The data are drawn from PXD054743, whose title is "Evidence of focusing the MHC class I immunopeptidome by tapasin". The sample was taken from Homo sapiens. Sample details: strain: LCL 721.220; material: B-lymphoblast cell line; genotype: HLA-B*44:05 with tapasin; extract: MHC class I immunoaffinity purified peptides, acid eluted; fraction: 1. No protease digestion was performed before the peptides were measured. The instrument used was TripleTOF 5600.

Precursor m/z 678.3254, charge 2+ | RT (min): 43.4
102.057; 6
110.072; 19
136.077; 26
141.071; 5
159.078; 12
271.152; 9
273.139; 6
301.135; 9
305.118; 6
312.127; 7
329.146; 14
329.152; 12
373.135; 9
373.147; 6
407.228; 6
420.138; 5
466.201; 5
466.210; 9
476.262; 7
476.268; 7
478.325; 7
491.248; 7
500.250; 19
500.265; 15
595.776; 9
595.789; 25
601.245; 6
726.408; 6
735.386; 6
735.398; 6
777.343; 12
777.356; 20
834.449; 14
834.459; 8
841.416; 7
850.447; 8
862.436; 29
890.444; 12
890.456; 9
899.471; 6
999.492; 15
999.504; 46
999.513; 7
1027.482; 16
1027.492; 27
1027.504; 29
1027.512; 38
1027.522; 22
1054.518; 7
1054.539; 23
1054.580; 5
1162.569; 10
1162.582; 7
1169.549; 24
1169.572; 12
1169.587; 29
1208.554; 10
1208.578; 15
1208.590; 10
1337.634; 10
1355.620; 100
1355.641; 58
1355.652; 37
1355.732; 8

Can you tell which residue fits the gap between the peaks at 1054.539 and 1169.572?
Here the gap is 115.033, a match for aspartate (D) with its residue mass of 115.027.

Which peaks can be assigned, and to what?
imm E at 102.06, imm H at 110.07, imm Y at 136.08, a2 at 159.08, y2 at 329.15, y3 at 466.21, int(GYVR) at 476.26, b10 2+ at 595.79, y5 at 735.40, b7 at 777.36, y6 at 834.46, b8 at 890.44, a9 at 999.50, b9 at 1027.49, y8 at 1054.54, y9 at 1169.57, precursor at 1355.64

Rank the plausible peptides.
GEDGYVRIHYF
Probability: 0.99